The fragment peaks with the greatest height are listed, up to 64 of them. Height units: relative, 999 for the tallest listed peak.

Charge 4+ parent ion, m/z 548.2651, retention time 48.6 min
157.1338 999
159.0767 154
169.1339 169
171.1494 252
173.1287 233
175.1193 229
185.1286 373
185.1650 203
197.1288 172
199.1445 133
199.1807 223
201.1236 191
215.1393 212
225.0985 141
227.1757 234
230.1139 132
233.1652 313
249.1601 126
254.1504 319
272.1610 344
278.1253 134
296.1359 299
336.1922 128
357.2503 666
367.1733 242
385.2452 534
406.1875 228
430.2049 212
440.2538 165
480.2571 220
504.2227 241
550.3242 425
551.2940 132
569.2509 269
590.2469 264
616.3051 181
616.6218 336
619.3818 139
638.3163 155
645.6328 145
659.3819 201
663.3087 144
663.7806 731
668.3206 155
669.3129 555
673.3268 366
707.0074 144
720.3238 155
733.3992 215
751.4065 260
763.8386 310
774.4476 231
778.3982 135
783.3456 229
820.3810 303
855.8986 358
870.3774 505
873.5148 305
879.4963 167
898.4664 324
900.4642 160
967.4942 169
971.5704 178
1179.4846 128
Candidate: ALASHALSIFGDHSDVYAC(cam)R
Probability: 99%
Mods: carbamidomethylation on C19
Molecular formula: C95H144N28O30S
Calculated monoisotopic mass: 2189.0324 Da
Share of listed intensity explained: 60%
Bond coverage: 17 of 19
Labelled peaks:
157.1338,a2
159.0767,internal AS
173.1287,internal LS-CO
175.1193,y1
185.1286,b2
201.1236,internal LS
225.0985,internal SH
254.1504,internal LAS-H2O
272.1610,internal LAS
278.1253,internal ASH-H2O
296.1359,internal ASH
367.1733,internal ASHA
385.2452,internal ALSI
406.1875,y3
480.2571,b5
504.2227,y8²⁺
551.2940,b6
569.2509,y4
590.2469,y10²⁺
616.6218,y16³⁺
645.6328,y17³⁺
663.7806,y11²⁺
668.3206,y5
669.3129,y18³⁺
707.0074,y19³⁺
720.3238,y12²⁺
733.3992,b8-H2O
751.4065,b8
763.8386,y13²⁺
783.3456,y6
820.3810,y14²⁺
855.8986,y15²⁺
870.3774,y7
1179.4846,y10

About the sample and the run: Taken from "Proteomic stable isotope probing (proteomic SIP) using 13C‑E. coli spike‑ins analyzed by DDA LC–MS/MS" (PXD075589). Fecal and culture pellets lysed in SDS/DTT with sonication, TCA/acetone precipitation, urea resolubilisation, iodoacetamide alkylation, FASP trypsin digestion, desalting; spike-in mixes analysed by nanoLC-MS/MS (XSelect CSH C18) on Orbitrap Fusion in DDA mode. Sample details: organism: mouse gut microbiome with Escherichia coli spike-in; material: feces peptides spiked with E. coli peptides; treatment: 13C-labeled E. coli peptide spike-in; dose: 2 atom% 13C. Enzymatic digestion was performed using trypsin. Spectra were recorded on Orbitrap Fusion using HCD fragmentation.